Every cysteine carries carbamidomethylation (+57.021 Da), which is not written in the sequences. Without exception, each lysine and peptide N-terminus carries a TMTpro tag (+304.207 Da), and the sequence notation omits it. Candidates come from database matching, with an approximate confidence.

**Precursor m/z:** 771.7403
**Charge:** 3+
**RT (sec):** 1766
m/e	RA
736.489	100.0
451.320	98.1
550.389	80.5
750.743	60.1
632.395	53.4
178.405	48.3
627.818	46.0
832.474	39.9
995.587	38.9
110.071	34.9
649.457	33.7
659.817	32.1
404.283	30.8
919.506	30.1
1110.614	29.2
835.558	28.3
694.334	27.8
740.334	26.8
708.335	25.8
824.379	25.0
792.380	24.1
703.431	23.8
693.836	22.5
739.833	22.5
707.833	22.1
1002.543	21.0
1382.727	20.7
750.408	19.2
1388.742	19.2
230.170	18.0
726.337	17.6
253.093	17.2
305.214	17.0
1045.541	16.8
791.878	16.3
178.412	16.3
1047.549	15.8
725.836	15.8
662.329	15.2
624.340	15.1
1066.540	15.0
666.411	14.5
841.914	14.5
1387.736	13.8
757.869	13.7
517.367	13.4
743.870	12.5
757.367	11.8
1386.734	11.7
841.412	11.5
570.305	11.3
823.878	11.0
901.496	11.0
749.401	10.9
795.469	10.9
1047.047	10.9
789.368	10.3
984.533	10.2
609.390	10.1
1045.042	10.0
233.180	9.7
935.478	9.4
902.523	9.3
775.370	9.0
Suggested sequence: VLDAESM(ox)HDCVSVVK
Chance of being right: 99%
Elemental formula: C86[13C]14H167N21[15N]4O32S2 | Mass error: -0.5 ppm | Matched intensity: 57% | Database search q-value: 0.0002 | Protein's organism: Homo sapiens | Neutral mass: 2312.199 Da
Peaks accounted for:
- 451.320: y1 +K
- 550.389: y2 +V
- 649.457: y3 +V
- 736.489: y4 +S
- 835.558: y5 +V
- 995.587: y6 +C
- 1110.614: y7 +D
- 624.340: y8²⁺ +H
- 841.412: y12²⁺
- 404.283: b1 +V
- 517.367: b2 +L
- 632.395: b3 +D
- 703.431: b4 +A
- 832.474: b5 +E
- 919.506: b6 +S
- 1066.540: b7 +M(ox)
- 659.817: b9²⁺ +HD
- 739.833: b10²⁺ +C
- 789.368: b11²⁺ +V
- 901.496: b6-H2O
- 1002.543: b7-CH4SO
- 823.878: b12-H2O²⁺
- 750.408: precursor-CH4SO³⁺
- 253.093: int(HD)
- 110.071: immonium H
- 305.214: whole tag
- 740.334: b10²⁺ M+1
- 841.914: y12²⁺ M+1

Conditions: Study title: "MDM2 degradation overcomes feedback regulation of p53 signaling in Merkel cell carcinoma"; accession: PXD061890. Source organism: Homo sapiens. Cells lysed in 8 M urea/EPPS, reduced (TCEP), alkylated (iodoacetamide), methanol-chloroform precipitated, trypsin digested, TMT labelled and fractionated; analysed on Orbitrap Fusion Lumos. The proteins were cleaved with trypsin. Instrument: Orbitrap Fusion Lumos, HCD.